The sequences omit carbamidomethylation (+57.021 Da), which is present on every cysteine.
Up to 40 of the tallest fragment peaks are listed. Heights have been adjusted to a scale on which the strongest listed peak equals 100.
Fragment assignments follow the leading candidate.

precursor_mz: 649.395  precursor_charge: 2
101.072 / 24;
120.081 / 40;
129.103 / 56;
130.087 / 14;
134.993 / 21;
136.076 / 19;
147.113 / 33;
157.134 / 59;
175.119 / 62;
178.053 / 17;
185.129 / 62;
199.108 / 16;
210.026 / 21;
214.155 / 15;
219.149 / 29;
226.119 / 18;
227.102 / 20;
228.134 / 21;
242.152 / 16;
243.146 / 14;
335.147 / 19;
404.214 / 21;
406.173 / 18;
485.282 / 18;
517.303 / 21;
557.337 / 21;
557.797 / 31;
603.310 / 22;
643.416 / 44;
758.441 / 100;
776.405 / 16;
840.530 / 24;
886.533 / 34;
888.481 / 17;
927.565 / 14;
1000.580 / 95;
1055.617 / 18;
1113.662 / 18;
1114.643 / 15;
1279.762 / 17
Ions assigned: 175.119 y1, 643.416 y5, 758.441 y6, 886.533 y7, 1000.580 y8, 1113.662 y9, 557.337 y9++, 185.129 b2, 157.134 a2, 228.134 LN internal, 243.146 NK internal
Best hit: ALLNKDLEIIR, confident, 99%
Calculated mass: 1296.7765 Da
Explained intensity: 46%
Bonds covered: 6 of 10
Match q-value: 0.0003
Species: Saccharomyces cerevisiae
Observed mass: 1296.775 Da
Residues whose order the peaks leave open: A1-L2, L7-I10

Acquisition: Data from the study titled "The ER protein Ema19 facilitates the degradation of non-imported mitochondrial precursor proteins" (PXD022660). Species in the dataset: Chlamydomonas reinhardtii and Saccharomyces cerevisiae. Sample conditions: material: cell lysate; medium: full medium with 2% glucose; extract: GFP-Trap co-immunoprecipitation, on-bead tryptic digest. Protease: trypsin. The peptides were measured on Q Exactive HF. Fragments with a clear isotope pattern were recalculated as singly charged ions.